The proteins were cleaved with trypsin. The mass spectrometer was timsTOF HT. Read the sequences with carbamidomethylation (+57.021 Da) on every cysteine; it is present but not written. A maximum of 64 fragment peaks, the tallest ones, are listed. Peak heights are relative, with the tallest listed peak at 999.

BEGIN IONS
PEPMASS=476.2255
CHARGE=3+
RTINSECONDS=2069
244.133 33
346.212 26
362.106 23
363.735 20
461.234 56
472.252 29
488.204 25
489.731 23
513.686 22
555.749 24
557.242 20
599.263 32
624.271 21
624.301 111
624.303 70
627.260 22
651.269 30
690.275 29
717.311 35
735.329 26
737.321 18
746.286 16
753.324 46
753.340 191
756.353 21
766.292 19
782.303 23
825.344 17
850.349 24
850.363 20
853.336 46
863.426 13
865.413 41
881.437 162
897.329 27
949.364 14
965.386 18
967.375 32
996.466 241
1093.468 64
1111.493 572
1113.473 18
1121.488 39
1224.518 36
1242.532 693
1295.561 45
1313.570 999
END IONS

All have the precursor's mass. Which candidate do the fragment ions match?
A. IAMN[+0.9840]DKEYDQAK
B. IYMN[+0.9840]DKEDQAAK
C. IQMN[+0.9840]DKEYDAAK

A
Matched b and y fragment ions: 9 for A, 1 for B and 1 for C.

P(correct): 95%
Ions assigned: y3 = 346.212 | y4 = 461.234 | y5 = 624.301 | y6 = 753.340 | y7 = 881.437 | y8 = 996.466 | y9 = 1111.493 | y10 = 1242.532 | y11 = 1313.570 | y6-H2O = 735.329 | y7-H2O = 863.426 | y8-H2O++ = 489.731 | y10-H2O = 1224.518 | y11-H2O = 1295.561